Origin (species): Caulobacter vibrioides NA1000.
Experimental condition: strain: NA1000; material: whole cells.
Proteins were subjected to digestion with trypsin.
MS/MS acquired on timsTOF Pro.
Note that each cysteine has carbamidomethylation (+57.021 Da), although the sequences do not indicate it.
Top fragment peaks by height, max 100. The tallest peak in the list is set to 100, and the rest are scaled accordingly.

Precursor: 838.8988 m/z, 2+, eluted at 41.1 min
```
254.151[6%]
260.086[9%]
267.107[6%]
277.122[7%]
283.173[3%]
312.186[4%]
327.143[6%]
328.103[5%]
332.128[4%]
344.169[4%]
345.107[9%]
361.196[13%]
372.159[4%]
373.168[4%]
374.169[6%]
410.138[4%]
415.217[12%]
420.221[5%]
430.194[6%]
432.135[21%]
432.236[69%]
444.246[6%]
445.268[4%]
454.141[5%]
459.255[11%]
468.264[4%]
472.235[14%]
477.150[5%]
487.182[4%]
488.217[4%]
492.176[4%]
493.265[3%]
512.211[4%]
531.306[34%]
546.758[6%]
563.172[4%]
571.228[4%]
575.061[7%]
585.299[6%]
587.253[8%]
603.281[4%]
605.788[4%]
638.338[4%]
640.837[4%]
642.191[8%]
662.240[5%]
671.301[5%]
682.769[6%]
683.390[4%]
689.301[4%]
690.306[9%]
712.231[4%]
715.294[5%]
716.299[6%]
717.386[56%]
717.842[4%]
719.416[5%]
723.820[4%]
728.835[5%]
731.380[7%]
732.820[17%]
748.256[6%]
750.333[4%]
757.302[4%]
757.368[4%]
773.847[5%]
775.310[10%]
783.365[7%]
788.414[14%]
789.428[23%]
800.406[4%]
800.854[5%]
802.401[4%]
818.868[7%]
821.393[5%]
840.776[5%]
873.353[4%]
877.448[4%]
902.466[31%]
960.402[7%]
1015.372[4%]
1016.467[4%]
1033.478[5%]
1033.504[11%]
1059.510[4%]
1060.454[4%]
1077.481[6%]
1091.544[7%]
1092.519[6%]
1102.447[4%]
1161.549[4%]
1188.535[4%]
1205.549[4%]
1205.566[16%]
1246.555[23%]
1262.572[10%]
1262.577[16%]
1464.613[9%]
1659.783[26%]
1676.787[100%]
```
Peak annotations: 361.196 [y2], 432.236 [y3], 531.306 [y4], 717.386 [y5], 788.414 [y6], 902.466 [y7], 1033.504 [y8], 1205.549 [y10], 603.281 [y10 2+], 1262.572 [y11], 689.301 [y12 2+], 1464.613 [y13], 732.820 [y13 2+], 415.217 [b4], 472.235 [b5], 960.402 [b10], 344.169 [y2-NH3], 1016.467 [y8-NH3], 1188.535 [y10-NH3], 723.820 [y13-H2O 2+], 773.847 [y14-NH3 2+], 444.246 [a5], 1676.787 [prec], 260.086 [SDG internal]
Candidates, best first:
#1 IVSDGN[Deamidated]GMNAWVAWR (0.95)
Monoisotopic mass: 1675.7777 Da
Precursor error: +3.2 ppm
Explained intensity: 48%
Protein's organism: Gallus gallus
Observed mass: 1675.783 Da
Order taken from the database: I1-V2, N6-G7, W14-R15